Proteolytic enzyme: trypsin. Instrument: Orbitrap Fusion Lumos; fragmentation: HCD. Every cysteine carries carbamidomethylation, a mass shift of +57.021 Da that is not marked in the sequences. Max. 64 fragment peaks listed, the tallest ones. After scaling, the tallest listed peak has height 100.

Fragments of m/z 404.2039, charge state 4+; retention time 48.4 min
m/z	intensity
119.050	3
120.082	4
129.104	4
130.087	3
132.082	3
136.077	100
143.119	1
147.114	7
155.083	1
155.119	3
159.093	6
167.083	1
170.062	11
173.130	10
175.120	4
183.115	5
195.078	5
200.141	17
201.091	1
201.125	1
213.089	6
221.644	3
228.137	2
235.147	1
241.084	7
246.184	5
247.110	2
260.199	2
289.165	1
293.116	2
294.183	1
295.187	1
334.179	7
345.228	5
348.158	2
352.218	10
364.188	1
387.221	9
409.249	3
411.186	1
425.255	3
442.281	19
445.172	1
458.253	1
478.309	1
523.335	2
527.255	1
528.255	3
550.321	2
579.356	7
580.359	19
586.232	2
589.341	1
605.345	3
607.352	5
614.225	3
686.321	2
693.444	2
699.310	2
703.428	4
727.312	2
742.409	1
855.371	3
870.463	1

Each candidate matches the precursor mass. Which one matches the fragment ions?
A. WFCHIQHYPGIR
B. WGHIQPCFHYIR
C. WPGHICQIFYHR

Option A: WFCHIQHYPGIR. In terms of matched b and y ions, the counts are 7 for A, 1 for B and 1 for C.

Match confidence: 99%
Identified fragments: [(120.08, "imm(F)"), (136.08, "imm(Y)"), (155.08, "int. PG"), (159.09, "imm(W)"), (175.12, "y1"), (221.64, "y4 2+"), (345.23, "y3"), (411.19, "int. CHI"), (425.26, "y4-NH3"), (442.28, "y4"), (445.17, "int. FCH"), (605.35, "y5"), (742.41, "y6"), (855.37, "b6-NH3"), (870.46, "y7")]